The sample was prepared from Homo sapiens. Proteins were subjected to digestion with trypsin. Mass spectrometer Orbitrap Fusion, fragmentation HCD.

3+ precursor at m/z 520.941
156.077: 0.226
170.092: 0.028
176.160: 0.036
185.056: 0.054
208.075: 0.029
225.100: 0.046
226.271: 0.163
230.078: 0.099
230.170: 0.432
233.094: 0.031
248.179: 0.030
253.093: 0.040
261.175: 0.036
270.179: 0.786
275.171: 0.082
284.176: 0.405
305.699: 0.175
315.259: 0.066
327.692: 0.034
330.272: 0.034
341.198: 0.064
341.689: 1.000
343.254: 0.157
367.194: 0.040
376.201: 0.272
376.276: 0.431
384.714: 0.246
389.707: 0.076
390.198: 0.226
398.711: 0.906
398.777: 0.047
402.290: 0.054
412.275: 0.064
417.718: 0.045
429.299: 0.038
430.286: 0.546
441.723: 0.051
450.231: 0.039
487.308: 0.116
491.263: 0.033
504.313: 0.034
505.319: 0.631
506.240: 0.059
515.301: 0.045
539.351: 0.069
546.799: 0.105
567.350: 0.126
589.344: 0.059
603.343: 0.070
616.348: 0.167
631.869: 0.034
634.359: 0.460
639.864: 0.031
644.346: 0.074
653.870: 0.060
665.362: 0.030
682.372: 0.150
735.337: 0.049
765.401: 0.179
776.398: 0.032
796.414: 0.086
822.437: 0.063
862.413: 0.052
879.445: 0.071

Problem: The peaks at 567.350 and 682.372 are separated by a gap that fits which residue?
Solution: Difference 115.022, in line with aspartate (D) (residue mass 115.027).

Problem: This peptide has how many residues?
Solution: A total of 9 residues.

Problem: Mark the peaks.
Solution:
376.276 y1+ +K(tmt)
505.319 y2+ +E
634.359 y3+ +E
765.401 y4+ +M
879.445 y5+ +N
343.254 b1+ +(tmt)-L
430.286 b2+ +S
567.350 b3+ +H
284.176 b3++
682.372 b4+ +D
341.689 b4++
796.414 b5+ +N
398.711 b5++
487.308 y2-H2O+
616.348 y3-H2O+
862.413 y5-NH3+
412.275 b2-H2O+
275.171 b3-H2O++
389.707 b5-H2O++
390.198 b5-NH3++
315.259 a1+
402.290 a2+
539.351 a3+
225.100 int SH
230.078 int DN
253.093 int HD
230.170 cleaved tag

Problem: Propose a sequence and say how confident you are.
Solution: (tmt)-LSHDNMEEK(tmt) 0.99

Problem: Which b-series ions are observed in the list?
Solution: b1, b2, b3, b4 and b5.

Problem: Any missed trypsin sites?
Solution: None were missed.

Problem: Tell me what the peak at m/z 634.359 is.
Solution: What appears at m/z 634.359 is y3+, namely the last 3 residues (EEK), charge 1+.

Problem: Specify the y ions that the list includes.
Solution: y1, y2, y3, y4 and y5.